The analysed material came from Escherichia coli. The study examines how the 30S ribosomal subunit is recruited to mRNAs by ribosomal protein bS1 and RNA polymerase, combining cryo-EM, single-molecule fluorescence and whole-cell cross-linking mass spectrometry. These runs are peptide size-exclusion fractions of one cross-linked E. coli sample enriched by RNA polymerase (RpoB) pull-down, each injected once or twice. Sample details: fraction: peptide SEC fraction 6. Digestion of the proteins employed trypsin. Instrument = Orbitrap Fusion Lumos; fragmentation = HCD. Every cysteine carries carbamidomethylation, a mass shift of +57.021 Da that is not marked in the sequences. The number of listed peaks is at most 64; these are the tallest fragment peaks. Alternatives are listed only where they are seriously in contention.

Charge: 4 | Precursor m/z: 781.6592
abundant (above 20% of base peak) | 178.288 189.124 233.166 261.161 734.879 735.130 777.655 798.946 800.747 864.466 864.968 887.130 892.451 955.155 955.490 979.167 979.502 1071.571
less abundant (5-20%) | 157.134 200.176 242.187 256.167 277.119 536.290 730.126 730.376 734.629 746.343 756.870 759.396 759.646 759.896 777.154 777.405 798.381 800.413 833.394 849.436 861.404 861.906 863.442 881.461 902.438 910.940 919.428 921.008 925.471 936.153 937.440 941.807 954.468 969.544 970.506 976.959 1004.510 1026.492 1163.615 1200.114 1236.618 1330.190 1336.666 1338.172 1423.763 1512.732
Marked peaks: 189.12: y2 | 233.17: a2 | 261.16: b2 | 777.15: parent-H2O(4+) | 777.41: parent-NH3(4+) | 777.66: parent-NH3(4+)+i | 887.13: b24(3+) | 936.15: b25(3+) | 955.16: y26(3+) | 955.49: y26(3+)+i | 979.17: b26(3+) | 979.50: b26(3+)+i | 1163.62: b21(2+) | 1330.19: b24(2+) | 1423.76: b13
Call: LFSTGNHPIETLLPLYHLHAAGFEFEVA
ID confidence: 0.25
Other contenders: -